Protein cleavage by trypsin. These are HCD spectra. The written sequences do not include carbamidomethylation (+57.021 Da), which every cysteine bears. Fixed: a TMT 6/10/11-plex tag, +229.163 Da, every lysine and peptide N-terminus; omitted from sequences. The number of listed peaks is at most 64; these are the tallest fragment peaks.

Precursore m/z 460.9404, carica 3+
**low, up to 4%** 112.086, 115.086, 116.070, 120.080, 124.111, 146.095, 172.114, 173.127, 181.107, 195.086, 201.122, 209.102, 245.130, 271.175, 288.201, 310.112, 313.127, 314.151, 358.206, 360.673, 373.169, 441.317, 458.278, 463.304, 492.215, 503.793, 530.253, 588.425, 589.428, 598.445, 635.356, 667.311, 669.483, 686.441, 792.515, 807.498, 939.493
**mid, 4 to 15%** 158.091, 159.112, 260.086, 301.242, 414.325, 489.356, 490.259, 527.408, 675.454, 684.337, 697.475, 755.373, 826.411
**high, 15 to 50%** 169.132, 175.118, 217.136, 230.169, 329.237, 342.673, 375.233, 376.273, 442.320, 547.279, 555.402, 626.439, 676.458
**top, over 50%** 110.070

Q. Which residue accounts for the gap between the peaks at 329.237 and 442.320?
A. The spacing comes out at 113.083. That corresponds to leucine or isoleucine (L/I), residue mass 113.084.

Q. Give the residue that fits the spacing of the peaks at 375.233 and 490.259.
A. For a gap of 115.026, the match is asparagine (N) with deamidation, with residue mass 115.027.

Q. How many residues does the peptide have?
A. 11 residues long.

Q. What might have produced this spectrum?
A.
  VLIAAHGN[+0.9840]SLR [very high, 99%]

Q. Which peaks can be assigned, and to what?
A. 110.07 H immonium; 442.32 b2; 547.28 y5; 555.40 b3; 626.44 b4; 329.24 b1; 375.23 y3; 342.67 y6++; 175.12 y1; 230.17 cleaved tag; 697.48 b5; 684.34 y6; 301.24 a1; 158.09 y1-NH3; 826.41 y8; 755.37 y7; 260.09 int GN[+0.9840]S; 490.26 y4; 527.41 a3; 414.33 a2; 195.09 int HG; 181.11 int AH-CO; 209.10 int AH; 310.11 int HGN[+0.9840]; 271.18 y2-NH3; 503.79 b8++; 288.20 y2; 939.49 y9; 112.09 R-NH3 immonium; 173.13 int SL-CO; 530.25 y5-NH3; 598.45 a4; 667.31 y6-NH3; 358.21 y3-NH3; 201.12 int SL; 373.17 int GN[+0.9840]SL; 669.48 a5

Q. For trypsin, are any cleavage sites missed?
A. None present.